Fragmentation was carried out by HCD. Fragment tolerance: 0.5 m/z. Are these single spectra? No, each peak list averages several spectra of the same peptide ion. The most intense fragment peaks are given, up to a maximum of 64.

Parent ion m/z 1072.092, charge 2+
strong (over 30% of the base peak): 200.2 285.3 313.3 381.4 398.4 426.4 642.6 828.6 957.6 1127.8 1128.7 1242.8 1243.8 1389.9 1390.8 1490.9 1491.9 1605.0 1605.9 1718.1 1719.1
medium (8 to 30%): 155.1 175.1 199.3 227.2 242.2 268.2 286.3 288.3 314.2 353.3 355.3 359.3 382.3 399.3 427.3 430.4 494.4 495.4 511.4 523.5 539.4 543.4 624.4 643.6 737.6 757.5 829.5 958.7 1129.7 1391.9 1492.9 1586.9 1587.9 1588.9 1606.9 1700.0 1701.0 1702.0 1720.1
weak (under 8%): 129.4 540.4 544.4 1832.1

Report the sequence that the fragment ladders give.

The uncharged mass of the precursor at m/z 1072.092 (2+) is 2142.169 Da.

From a start of water plus a proton (19.018), the y ions read from the C-terminal end:
y1 175.1: +156.1 = R
y2 288.3: +113.2 = L/I
y3 359.3: +71.0 = A
y4 430.4: +71.1 = A
y5 543.4: +113.0 = L/I
y6 642.6: +99.2 = V
y7 757.5: +114.9 = D
y8 828.6: +71.1 = A
y9 957.6: +129.0 = E
y11 1127.8: +170.2 = a gap that could be A + V, or G + L/I
y12 1242.8: +115.0 = D
y13 1389.9: +147.1 = F
y14 1490.9: +101.0 = T
y15 1605.0: +114.1 = N
y16 1718.1: +113.1 = L/I
Difference between MH+ and the last y ion: 425.1 = a gap of unknown composition

Take a proton (1.007) as the start and read the b series from the N-terminus:
b(n) 129.4: +128.4 = a gap that could be K/Q, or A + G
b(n) 200.2: +70.8 = A
b(n) 313.3: +113.1 = L/I
b(n) 426.4: +113.1 = L/I
b(n) 539.4: +113.0 = L/I

The steps fix <128.4>ALLLNTFD<170.2>EADVLAALR, where a mass stands for residues that they leave open. L is written for L/I.

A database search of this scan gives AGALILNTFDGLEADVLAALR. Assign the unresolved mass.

128.4: AG, 128.059 by calculation
170.2: GL, 170.106 by calculation
Calculated mass 2142.168 Da; observed 2142.169 Da.

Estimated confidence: confident, 99%
Peak labels:
mz,ion
129.4,b2
175.1,y1
200.2,b3
285.3,a4
288.3,y2
313.3,b4
359.3,y3
398.4,a5
426.4,b5
427.3,b5 isotope
430.4,y4
511.4,a6
539.4,b6
543.4,y5
544.4,y5 isotope
624.4,y6-H2O
642.6,y6
643.6,y6 isotope
737.6,b8-NH3
757.5,y7
828.6,y8
829.5,y8 isotope
957.6,y9
958.7,y9 isotope
1127.8,y11
1128.7,y11 isotope
1242.8,y12
1243.8,y12 isotope
1389.9,y13
1390.8,y13 isotope
1490.9,y14
1491.9,y14 isotope
1586.9,y15-H2O
1587.9,y15-NH3
1588.9,y15-NH3 isotope
1605.0,y15
1605.9,y15 isotope
1700.0,y16-H2O
1701.0,y16-NH3
1702.0,y16-NH3 isotope
1718.1,y16
1719.1,y16 isotope